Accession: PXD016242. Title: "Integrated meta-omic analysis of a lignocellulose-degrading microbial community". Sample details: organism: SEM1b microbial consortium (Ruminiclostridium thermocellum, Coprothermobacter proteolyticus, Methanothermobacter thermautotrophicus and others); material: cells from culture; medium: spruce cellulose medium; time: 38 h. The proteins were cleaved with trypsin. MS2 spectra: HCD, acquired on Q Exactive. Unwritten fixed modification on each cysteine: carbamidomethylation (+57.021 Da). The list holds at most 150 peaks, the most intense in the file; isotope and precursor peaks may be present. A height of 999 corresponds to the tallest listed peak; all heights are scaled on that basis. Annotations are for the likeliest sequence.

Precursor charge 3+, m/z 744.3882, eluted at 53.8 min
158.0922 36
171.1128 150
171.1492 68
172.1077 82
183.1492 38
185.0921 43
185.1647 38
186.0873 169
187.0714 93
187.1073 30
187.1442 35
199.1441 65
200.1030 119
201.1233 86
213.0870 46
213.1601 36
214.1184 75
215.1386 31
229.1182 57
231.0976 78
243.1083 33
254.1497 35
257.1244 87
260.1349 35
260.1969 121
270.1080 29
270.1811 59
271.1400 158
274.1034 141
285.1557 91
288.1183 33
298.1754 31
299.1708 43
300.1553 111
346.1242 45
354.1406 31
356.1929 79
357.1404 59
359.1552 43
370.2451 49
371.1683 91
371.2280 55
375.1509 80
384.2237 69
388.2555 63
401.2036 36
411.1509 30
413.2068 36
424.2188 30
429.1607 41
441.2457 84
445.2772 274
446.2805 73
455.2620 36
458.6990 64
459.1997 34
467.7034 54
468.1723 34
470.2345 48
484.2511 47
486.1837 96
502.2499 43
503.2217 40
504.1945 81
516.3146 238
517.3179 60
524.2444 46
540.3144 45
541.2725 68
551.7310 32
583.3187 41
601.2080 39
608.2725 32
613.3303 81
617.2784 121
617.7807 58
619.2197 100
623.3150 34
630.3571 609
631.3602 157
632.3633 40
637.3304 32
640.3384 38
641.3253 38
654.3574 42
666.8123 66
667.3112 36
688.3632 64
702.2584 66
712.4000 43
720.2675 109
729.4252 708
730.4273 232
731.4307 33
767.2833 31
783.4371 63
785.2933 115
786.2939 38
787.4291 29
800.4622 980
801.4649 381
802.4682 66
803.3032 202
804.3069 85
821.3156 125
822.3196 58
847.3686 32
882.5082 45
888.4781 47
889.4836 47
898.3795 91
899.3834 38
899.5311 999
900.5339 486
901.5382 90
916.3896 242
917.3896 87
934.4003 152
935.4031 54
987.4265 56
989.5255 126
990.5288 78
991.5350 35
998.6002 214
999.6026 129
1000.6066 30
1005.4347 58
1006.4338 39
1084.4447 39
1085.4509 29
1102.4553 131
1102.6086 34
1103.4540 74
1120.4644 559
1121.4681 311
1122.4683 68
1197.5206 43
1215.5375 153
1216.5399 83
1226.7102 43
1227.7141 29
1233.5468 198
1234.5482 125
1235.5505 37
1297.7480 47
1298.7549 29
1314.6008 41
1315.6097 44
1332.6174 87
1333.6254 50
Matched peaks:
260.1969 → y2
388.2555 → y3
445.2772 → y4
516.3146 → y5
630.3571 → y6
729.4252 → y7
800.4622 → y8
899.5311 → y9
998.6002 → y10
1226.7102 → y12
1297.7480 → y13
274.1034 → b3
375.1509 → b4
504.1945 → b5
619.2197 → b6
720.2675 → b7
821.3156 → b8
934.4003 → b9
1005.4347 → b10
1120.4644 → b11
1233.5468 → b12
1332.6174 → b13
370.2451 → y3-H2O
371.2280 → y3-NH3
613.3303 → y6-NH3
712.4000 → y7-NH3
783.4371 → y8-NH3
882.5082 → y9-NH3
357.1404 → b4-H2O
486.1837 → b5-H2O
601.2080 → b6-H2O
702.2584 → b7-H2O
803.3032 → b8-H2O
916.3896 → b9-H2O
987.4265 → b10-H2O
1102.4553 → b11-H2O
1215.5375 → b12-H2O
1314.6008 → b13-H2O
158.0922 → internal NA-CO
171.1128 → internal VA
171.1492 → internal VV-CO
185.1647 → internal LV-CO
186.0873 → internal NA
187.0714 → internal GE
187.1442 → internal TI-CO
199.1441 → internal VV
201.1233 → internal DL-CO
213.0870 → internal ET-H2O
213.1601 → internal LV
214.1184 → internal VN
215.1386 → internal TI
229.1182 → internal DL
231.0976 → internal ET
243.1083 → internal NAG
257.1244 → internal AGQ
270.1080 → internal GET-H2O
270.1811 → internal VVA
285.1557 → internal AVN
288.1183 → internal GET
299.1708 → internal GQI
300.1553 → internal IAD
346.1242 → internal TED
356.1929 → internal AVNA
371.1683 → internal NAGQ
384.2237 → internal VAVN
401.2036 → internal TIAD
446.2805 → y4 iso1
517.3179 → y5 iso1
631.3602 → y6 iso1
632.3633 → y6 iso2
730.4273 → y7 iso1
731.4307 → y7 iso2
801.4649 → y8 iso1
802.4682 → y8 iso2
804.3069 → b8-H2O iso1
822.3196 → b8 iso1
900.5339 → y9 iso1
901.5382 → y9 iso2
917.3896 → b9-H2O iso1
935.4031 → b9 iso1
999.6026 → y10 iso1
1000.6066 → y10 iso2
1006.4338 → b10 iso1
1103.4540 → b11-H2O iso1
1121.4681 → b11 iso1
1122.4683 → b11 iso2
1216.5399 → b12-H2O iso1
1227.7141 → y12 iso1
1234.5482 → b12 iso1
1235.5505 → b12 iso2
1298.7549 → y13 iso1
1315.6097 → b13-H2O iso1
1333.6254 → b13 iso1
Proposed peptide: SGETEDTTIADLVVAVNAGQIK
Estimated probability: 99%
Mods: none; Monoisotopic mass: 2230.1329 Da; Matched intensity: 81%; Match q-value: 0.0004; Protein: Enolase (eno, F4LQU7); Location: 367-388; Observed mass: 2230.143 Da; Stretches of unproven order: S1-E3, I21-K22